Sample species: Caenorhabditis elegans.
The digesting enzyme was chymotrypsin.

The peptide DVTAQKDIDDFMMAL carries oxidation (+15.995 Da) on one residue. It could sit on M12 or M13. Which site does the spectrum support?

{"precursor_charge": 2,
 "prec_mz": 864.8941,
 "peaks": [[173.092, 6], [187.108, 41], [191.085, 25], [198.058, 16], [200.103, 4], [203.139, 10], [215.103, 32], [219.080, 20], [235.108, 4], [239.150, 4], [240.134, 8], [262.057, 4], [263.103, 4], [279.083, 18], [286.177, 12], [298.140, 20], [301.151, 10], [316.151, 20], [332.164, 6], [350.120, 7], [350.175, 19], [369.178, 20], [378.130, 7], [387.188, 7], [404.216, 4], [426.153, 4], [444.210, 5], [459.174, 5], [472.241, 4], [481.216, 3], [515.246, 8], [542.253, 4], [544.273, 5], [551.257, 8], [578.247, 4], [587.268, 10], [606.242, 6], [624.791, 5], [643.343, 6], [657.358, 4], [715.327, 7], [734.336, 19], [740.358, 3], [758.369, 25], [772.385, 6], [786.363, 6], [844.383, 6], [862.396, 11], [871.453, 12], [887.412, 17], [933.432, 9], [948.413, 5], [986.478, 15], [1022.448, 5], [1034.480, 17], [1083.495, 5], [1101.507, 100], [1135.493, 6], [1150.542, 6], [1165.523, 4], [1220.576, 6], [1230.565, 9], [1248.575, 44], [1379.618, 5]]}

The peptide is DVTAQKDIDDFMM[Oxidation]AL; the site is M13. The ion evidence from y3 at 350.175 and b12 at 1379.618 matches a modified M13 and not a modification on M12.

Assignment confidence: secure
Peaks accounted for: [(173.092, "TA internal"), (187.108, "a2"), (191.085, "M[Oxidation]A-CO internal"), (200.103, "AQ internal"), (203.139, "y2"), (215.103, "b2"), (219.080, "M[Oxidation]A internal"), (235.108, "DF-CO internal"), (263.103, "DF internal"), (279.083, "MM[Oxidation] internal"), (286.177, "y3-CH4SO"), (298.140, "b3-H2O"), (301.151, "TAQ internal"), (316.151, "b3"), (332.164, "y3-H2O"), (350.120, "MM[Oxidation]A internal"), (350.175, "y3"), (369.178, "b4-H2O"), (378.130, "DDF internal"), (387.188, "b4"), (426.153, "FMM[Oxidation] internal"), (459.174, "DIDD internal"), (472.241, "KDID internal"), (481.216, "y4"), (515.246, "b5"), (542.253, "b10-H2O++"), (551.257, "b10++"), (624.791, "b11++"), (643.343, "b6"), (740.358, "b7-H2O"), (758.369, "b7"), (871.453, "b8"), (986.478, "b9"), (1022.448, "y9-CH4SO"), (1083.495, "b10-H2O"), (1101.507, "b10"), (1150.542, "y10-CH4SO"), (1220.576, "a11"), (1230.565, "b11-H2O"), (1248.575, "b11"), (1379.618, "b12")]